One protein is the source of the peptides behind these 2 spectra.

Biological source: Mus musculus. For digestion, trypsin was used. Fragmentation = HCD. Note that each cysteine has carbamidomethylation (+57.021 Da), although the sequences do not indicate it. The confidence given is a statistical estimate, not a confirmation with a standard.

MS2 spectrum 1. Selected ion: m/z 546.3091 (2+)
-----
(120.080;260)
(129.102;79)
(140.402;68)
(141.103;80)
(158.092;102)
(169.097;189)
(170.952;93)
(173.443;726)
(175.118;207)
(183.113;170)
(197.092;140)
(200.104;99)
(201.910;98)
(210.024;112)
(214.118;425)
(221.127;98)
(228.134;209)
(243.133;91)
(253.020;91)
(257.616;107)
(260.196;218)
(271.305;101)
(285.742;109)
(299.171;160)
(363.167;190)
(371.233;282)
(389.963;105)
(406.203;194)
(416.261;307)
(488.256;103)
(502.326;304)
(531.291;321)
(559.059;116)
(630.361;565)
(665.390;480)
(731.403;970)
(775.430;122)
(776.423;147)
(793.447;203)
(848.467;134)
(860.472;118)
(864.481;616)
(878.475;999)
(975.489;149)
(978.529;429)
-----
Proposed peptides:
* INAQYLELK (confident)
Peak identities:
-----
(120.080;260) [unknown]
(129.102;79) [y1-H2O]
(140.402;68) [unknown]
(141.103;80) [unknown]
(158.092;102) [unknown]
(169.097;189) [unknown]
(170.952;93) [unknown]
(173.443;726) [unknown]
(175.118;207) [unknown]
(183.113;170) [unknown]
(197.092;140) [unknown]
(200.104;99) [unknown]
(201.910;98) [unknown]
(210.024;112) [unknown]
(214.118;425) [unknown]
(221.127;98) [unknown]
(228.134;209) [b2]
(243.133;91) [unknown]
(253.020;91) [unknown]
(257.616;107) [unknown]
(260.196;218) [y2]
(271.305;101) [unknown]
(285.742;109) [unknown]
(299.171;160) [b3]
(363.167;190) [internal AQY]
(371.233;282) [y3-H2O]
(389.963;105) [unknown]
(406.203;194) [unknown]
(416.261;307) [unknown]
(488.256;103) [unknown]
(502.326;304) [y4]
(531.291;321) [unknown]
(559.059;116) [unknown]
(630.361;565) [unknown]
(665.390;480) [y5]
(731.403;970) [unknown]
(775.430;122) [y6-H2O]
(776.423;147) [y6-NH3]
(793.447;203) [y6]
(848.467;134) [unknown]
(860.472;118) [unknown]
(864.481;616) [y7]
(878.475;999) [unknown]
(975.489;149) [unknown]
(978.529;429) [y8]
-----
Probably mixed in: VNFTVDQIR, charge 2, m/z 546.30; its peaks: 175.118 is y1, 214.118 is b2, 416.261 is y3, 531.291 is y4, 630.361 is y5, 731.403 is y6, 878.475 is y7

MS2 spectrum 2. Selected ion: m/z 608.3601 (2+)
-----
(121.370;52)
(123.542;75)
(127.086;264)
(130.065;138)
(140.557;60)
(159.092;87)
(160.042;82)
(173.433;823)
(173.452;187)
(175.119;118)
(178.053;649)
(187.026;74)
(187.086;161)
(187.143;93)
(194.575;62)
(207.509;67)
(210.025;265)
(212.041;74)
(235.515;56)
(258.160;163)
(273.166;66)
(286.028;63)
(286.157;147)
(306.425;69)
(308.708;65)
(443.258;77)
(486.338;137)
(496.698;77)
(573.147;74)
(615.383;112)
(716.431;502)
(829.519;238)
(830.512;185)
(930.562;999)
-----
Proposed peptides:
* VWTLTEVLVR (confident)
Peak identities:
-----
(121.370;52) [unknown]
(123.542;75) [unknown]
(127.086;264) [unknown]
(130.065;138) [unknown]
(140.557;60) [unknown]
(159.092;87) [W immonium]
(160.042;82) [unknown]
(173.433;823) [unknown]
(173.452;187) [unknown]
(175.119;118) [y1]
(178.053;649) [unknown]
(187.026;74) [unknown]
(187.086;161) [unknown]
(187.143;93) [unknown]
(194.575;62) [unknown]
(207.509;67) [unknown]
(210.025;265) [unknown]
(212.041;74) [unknown]
(235.515;56) [unknown]
(258.160;163) [a2]
(273.166;66) [unknown]
(286.028;63) [unknown]
(286.157;147) [b2]
(306.425;69) [unknown]
(308.708;65) [unknown]
(443.258;77) [unknown]
(486.338;137) [y4]
(496.698;77) [unknown]
(573.147;74) [unknown]
(615.383;112) [y5]
(716.431;502) [y6]
(829.519;238) [y7]
(830.512;185) [unknown]
(930.562;999) [y8]
-----

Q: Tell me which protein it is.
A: HAUS augmin-like complex subunit 4 (Haus4, Q8BFT2).

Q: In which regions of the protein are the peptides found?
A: VWTLTEVLVR (199-208), INAQYLELK (263-271).

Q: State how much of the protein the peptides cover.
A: They account for 19 of the protein's 363 residues (5%).